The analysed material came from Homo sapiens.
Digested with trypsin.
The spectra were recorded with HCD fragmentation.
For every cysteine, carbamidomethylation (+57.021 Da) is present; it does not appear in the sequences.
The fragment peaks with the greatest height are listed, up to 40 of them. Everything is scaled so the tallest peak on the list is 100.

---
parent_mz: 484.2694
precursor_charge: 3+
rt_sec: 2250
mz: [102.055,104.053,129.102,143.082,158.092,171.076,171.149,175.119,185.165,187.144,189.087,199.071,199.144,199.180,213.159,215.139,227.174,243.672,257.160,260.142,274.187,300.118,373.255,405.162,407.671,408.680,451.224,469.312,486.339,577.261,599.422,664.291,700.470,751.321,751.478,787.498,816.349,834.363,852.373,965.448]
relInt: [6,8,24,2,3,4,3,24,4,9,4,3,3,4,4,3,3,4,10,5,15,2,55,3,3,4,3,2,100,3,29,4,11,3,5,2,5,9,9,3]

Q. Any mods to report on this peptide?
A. No modifications to list.

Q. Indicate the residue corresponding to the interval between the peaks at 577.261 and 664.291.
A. The gap is 87.030, which matches serine (S), residue mass 87.032.

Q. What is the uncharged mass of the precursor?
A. 1449.786 Da. Working: subtract the proton mass 1.00728 from the m/z, then multiply by 3.

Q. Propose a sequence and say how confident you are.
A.
* MKTSESSTILVVR - good

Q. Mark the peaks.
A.
- 486.339: y4
- 373.255: y3
- 599.422: y5
- 175.119: y1
- 274.187: y2
- 700.470: y6
- 257.160: y2-NH3
- 187.144: int. TI-CO
- 852.373: b8
- 834.363: b8-H2O
- 104.053: immonium M
- 102.055: immonium E
- 260.142: b2
- 243.672: y4++
- 185.165: int. LV-CO
- 213.159: int. LV
- 189.087: int. TS
- 664.291: b6
- 199.180: int. IL-CO
- 171.076: int. TS-H2O
- 215.139: int. TI
- 965.448: b9
- 751.321: b7
- 577.261: b5
- 227.174: int. IL
- 171.149: int. VV-CO
- 199.144: int. VV
- 158.092: y1-NH3
- 405.162: int. TSES
- 787.498: y7
- 469.312: y4-NH3

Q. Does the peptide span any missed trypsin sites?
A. Missed after K2; count 1.